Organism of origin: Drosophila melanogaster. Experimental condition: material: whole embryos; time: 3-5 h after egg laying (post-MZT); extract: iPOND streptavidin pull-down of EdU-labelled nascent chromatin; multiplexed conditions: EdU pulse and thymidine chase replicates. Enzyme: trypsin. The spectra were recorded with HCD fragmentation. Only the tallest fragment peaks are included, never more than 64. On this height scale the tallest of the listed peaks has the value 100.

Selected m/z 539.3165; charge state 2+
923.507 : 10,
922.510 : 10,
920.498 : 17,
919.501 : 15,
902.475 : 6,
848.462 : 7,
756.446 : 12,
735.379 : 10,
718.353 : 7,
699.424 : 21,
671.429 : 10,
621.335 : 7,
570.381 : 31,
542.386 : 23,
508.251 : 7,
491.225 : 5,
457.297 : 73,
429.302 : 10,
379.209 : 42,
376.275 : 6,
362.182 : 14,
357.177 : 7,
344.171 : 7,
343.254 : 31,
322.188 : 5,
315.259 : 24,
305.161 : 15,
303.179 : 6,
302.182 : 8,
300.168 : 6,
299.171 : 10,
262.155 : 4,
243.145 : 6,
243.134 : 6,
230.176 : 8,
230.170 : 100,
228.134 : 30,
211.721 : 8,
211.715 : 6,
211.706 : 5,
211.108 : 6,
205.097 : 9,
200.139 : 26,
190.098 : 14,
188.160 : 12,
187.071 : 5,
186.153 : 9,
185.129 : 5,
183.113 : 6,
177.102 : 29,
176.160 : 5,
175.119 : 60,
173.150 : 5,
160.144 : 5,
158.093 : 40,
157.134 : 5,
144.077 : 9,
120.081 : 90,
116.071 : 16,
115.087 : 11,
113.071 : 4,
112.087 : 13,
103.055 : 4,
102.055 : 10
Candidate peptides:
* [+229.1629]-LNLEGFR (prob. 0.99)
Modifications: a TMT 6/10/11-plex tag on the N-terminus
Elemental formula: C46[13C]4H81N12[15N]O13
Calculated monoisotopic mass: 1076.6181 Da
Cleavages seen: 6 of 6
Neutral mass: 1076.618 Da
Residues whose order the peaks leave open: none
Peak identities:
m/z 102.055: Imm-E
m/z 112.087: Imm-R-NH3
m/z 120.081: Imm-F
m/z 158.093: y1-NH3+
m/z 175.119: y1+
m/z 177.102: internal-GF-CO
m/z 187.071: internal-EG
m/z 200.139: internal-NL-CO
m/z 205.097: internal-GF
m/z 228.134: internal-NL
m/z 230.170: cleaved tag
m/z 243.134: internal-LE
m/z 305.161: y2-NH3+
m/z 315.259: a1+
m/z 322.188: y2+
m/z 343.254: b1+
m/z 357.177: internal-NLE
m/z 362.182: y3-NH3+
m/z 379.209: y3+
m/z 429.302: a2+
m/z 457.297: b2+
m/z 491.225: y4-NH3+
m/z 508.251: y4+
m/z 542.386: a3+
m/z 570.381: b3+
m/z 621.335: y5+
m/z 671.429: a4+
m/z 699.424: b4+
m/z 718.353: y6-NH3+
m/z 735.379: y6+
m/z 756.446: b5+